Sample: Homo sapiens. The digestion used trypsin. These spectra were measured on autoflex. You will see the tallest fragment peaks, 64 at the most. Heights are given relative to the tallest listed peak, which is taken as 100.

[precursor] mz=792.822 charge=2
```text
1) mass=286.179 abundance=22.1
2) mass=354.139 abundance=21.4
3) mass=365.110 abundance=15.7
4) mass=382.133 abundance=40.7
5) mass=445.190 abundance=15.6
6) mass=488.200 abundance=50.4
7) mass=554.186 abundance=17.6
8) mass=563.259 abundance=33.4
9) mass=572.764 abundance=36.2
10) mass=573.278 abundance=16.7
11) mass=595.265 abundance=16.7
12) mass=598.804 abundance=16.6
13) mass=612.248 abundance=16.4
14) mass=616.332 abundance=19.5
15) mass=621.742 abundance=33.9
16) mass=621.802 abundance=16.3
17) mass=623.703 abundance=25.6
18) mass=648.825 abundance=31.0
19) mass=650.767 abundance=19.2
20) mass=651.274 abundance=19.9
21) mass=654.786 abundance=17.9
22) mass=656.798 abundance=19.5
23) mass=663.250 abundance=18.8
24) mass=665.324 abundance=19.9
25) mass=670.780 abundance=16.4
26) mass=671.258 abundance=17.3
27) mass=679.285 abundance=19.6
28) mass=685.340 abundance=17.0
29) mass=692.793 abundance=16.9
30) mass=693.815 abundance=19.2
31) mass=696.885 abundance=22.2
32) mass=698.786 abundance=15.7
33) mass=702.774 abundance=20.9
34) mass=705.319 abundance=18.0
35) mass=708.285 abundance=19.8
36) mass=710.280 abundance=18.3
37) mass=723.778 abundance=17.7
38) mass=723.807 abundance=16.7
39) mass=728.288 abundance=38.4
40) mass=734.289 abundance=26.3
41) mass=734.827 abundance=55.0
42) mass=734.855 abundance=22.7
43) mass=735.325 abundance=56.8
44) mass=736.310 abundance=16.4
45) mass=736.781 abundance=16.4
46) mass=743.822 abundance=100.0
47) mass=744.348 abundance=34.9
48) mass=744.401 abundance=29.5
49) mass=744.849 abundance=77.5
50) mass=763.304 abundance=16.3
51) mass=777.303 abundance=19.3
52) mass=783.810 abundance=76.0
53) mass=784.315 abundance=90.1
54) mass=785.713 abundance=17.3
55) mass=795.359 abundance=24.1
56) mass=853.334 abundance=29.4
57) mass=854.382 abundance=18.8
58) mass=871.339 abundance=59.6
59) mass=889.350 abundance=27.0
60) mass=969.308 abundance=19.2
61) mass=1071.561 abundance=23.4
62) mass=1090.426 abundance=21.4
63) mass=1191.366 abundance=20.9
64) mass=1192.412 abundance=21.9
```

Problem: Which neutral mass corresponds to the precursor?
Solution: Using (m/z − 1.00728) × 2, the mass is 1583.629 Da.

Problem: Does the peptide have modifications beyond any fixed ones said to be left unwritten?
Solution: Yes, the peptide bears carbamidomethylation on C5 and phosphorylation on S7.

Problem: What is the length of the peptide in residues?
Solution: Length: 13 residues.

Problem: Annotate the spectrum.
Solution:
616.332	y6
1090.426	y9 +C[Carbamidomethyl]FS[Phospho]
670.780	y11²⁺ +HL
728.288	y12²⁺ +D
382.133	b3 +EDH
969.308	b7
685.340	y7-H3PO4
621.802	y11-H3PO4²⁺
871.339	b7-H3PO4
1192.412	b10-H2O
354.139	a3
743.822	precursor-H3PO4²⁺
783.810	precursor-H2O²⁺
784.315	precursor-NH3²⁺

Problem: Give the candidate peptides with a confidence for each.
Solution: EDHLC[Carbamidomethyl]FS[Phospho]PGSEVK (prob. 0.95)

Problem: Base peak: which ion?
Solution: The ion at m/z 743.822 is precursor-H3PO4²⁺, corresponding to the whole peptide after loss of phosphoric acid.

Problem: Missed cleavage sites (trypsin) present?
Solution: None.

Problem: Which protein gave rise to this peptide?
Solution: Galectin-2 (LGALS2, P05162), residues 71 to 83.